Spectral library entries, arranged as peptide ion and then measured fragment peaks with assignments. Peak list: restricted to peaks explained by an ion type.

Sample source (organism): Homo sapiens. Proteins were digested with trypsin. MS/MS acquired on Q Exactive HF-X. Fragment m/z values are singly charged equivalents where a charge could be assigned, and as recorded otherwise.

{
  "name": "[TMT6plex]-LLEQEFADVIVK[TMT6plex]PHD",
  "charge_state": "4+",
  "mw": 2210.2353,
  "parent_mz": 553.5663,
  "data": [[101.07, 90, "imm(Q)"], [102.05, 295, "imm(E)"], [110.07, 461, "imm(H)"], [120.08, 999, "imm(F)"], [230.17, 676, "whole tag"], [271.10, 263, "y2"], [286.14, 117, "internal ADV"], [315.26, 97, "a1"], [328.19, 37, "internal DVI"], [334.14, 146, "internal FAD"], [343.25, 405, "b1"], [350.15, 93, "y3-H2O"], [368.16, 480, "y3"], [428.34, 44, "a2"], [456.34, 639, "b2"], [469.29, 85, "y6^2"], [518.82, 59, "y7^2"], [557.39, 75, "a3"], [570.42, 129, "internal IVK[TMT6plex]"], [576.34, 44, "y8^2"], [585.38, 603, "b3"], [611.85, 34, "y9^2"], [669.49, 60, "internal VIVK[TMT6plex]"], [685.45, 50, "a4"], [713.44, 294, "b4"], [725.42, 156, "y4"], [814.49, 69, "a5"], [824.48, 251, "y5"], [842.48, 323, "b5"], [937.57, 69, "y6"]]
}
Conf.: very high

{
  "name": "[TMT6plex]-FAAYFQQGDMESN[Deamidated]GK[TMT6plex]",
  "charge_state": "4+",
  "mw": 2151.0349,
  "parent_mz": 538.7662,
  "data": [[101.07, 45, "imm(Q)"], [102.05, 147, "imm(E)"], [104.05, 61, "imm(M)"], [120.08, 999, "imm(F)"], [136.08, 112, "imm(Y)"], [230.17, 171, "whole tag"], [301.11, 33, "internal QGD"], [376.28, 115, "y1"], [377.24, 34, "b1"], [433.30, 232, "y2"], [448.28, 86, "b2"], [491.32, 25, "a3"], [519.31, 275, "b3"], [530.31, 18, "y3-H2O"], [548.32, 146, "y3"], [635.36, 93, "y4"], [654.38, 51, "a4"], [682.38, 274, "b4"], [746.39, 15, "y5-H2O"], [764.40, 18, "y5"], [829.45, 66, "b5"], [929.51, 159, "a6"], [957.50, 32, "b6"]]
}
Conf.: very high

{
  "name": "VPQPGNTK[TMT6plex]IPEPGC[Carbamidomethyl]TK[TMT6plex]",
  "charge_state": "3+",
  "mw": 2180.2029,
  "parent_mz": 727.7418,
  "data": [[101.07, 188, "imm(Q)"], [155.08, 34, "internal PG"], [169.13, 159, "a2"], [197.13, 153, "b2"], [198.12, 106, "internal PQ-CO"], [199.11, 22, "internal PE-CO"], [209.09, 28, "internal PE-H2O"], [226.12, 335, "internal PQ"], [227.10, 63, "internal PE"], [230.17, 426, "whole tag"], [269.12, 11, "internal PGN"], [307.18, 73, "b3-H2O"], [315.11, 14, "internal PGC[Carbamidomethyl]"], [325.19, 85, "b3"], [376.28, 138, "y1"], [459.31, 23, "y2-H2O"], [477.32, 80, "y2"], [526.31, 16, "b8^2"], [572.40, 13, "internal TK[TMT6plex]I"], [582.85, 21, "b9^2"], [631.38, 14, "b10^2"], [637.36, 68, "y3"], [694.38, 97, "y4"], [791.43, 957, "y5"], [840.51, 333, "internal PGNTK[TMT6plex]I"], [902.46, 20, "y6-H2O"], [920.46, 17, "y6"], [1017.52, 518, "y7"], [1130.61, 16, "y8"], [1588.91, 24, "y10"], [1759.98, 74, "y12"], [1857.03, 999, "y13"], [1967.08, 96, "y14-H2O"]]
}
Conf.: very high

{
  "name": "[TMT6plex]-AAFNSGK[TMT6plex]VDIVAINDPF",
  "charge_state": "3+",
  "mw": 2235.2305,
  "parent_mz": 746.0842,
  "data": [[120.08, 61, "imm(F)"], [157.13, 27, "internal AI-CO"], [166.09, 17, "y1"], [185.09, 53, "internal DP-CO"], [185.13, 25, "internal AI"], [213.09, 30, "internal DP"], [229.12, 11, "internal DI"], [230.08, 18, "internal ND"], [230.17, 182, "whole tag"], [263.14, 548, "y2"], [273.21, 21, "a1"], [301.21, 47, "b1"], [372.24, 46, "b2"], [378.17, 39, "y3"], [519.31, 38, "b3"], [633.35, 23, "b4"], [1106.67, 15, "a7"], [1117.64, 15, "b7-NH3"], [1134.67, 78, "b7"], [1205.74, 18, "a8"], [1233.73, 67, "b8"], [1330.74, 38, "b9-H2O"], [1348.76, 999, "b9"], [1433.85, 31, "a10"], [1461.85, 339, "b10"], [1532.92, 61, "a11"], [1560.91, 312, "b11"], [1631.95, 226, "b12"], [1745.04, 26, "b13"], [1859.08, 36, "b14"], [1957.08, 39, "b15-NH3"], [1974.10, 55, "b15"]]
}
Conf.: very high